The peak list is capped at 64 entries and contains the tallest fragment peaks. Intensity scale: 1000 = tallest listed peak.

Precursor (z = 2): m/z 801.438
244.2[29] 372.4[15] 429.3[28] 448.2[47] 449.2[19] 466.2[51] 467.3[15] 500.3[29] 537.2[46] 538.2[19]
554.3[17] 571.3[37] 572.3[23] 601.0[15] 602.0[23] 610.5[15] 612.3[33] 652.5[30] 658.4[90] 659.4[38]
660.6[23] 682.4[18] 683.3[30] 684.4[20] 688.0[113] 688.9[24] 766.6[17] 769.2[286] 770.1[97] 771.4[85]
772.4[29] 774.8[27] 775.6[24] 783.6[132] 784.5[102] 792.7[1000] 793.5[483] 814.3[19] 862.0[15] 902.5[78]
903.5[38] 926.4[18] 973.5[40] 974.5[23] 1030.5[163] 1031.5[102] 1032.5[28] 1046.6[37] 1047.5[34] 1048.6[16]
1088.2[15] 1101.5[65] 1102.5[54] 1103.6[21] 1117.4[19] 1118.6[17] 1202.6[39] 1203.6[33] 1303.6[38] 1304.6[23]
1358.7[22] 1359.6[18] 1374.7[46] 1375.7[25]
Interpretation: QVATTAGAMLSAAGKPK (99%)
Modified residues: none
Formula: C68H120N20O22S
Monoisotopic mass: 1600.8607 Da
Share of listed intensity explained: 58%
Cleavages seen: 13 of 16
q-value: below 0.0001
Measured neutral mass: 1600.861 Da
Fragment matches: 244.2 (y2+) | 429.3 (y4+) | 500.3 (y5+) | 571.3 (y6+) | 658.4 (y7+) | 771.4 (y8+) | 902.5 (y9+) | 973.5 (y10+) | 1030.5 (y11+) | 1101.5 (y12+) | 602.0 (y13++) | 1303.6 (y14+) | 652.5 (y14++) | 1374.7 (y15+) | 688.0 (y15++) | 572.3 (b6+) | 1031.5 (b11+) | 1102.5 (b12+) | 1358.7 (b15+) | 612.3 (b7-NH3+) | 683.3 (b8-NH3+) | 814.3 (b9-NH3+) | 926.4 (b10-H2O+) | 792.7 (precursor-H2O++) | 659.4 (y7+ iso1) | 772.4 (y8+ iso1) | 903.5 (y9+ iso1) | 974.5 (y10+ iso1) | 1032.5 (b11+ iso1) | 1103.6 (b12+ iso1) | 1304.6 (y14+ iso1) | 1359.6 (b15+ iso1) | 1375.7 (y15+ iso1)

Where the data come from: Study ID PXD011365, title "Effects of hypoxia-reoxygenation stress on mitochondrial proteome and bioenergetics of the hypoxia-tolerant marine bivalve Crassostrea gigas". Sample species: Magallana gigas. Experimental condition: material: gill mitochondria; extract: phosphoprotein-enriched mitochondrial proteins. Protein cleavage by trypsin. Fragmentation method: CID. Fragment tolerance: 0.5 m/z.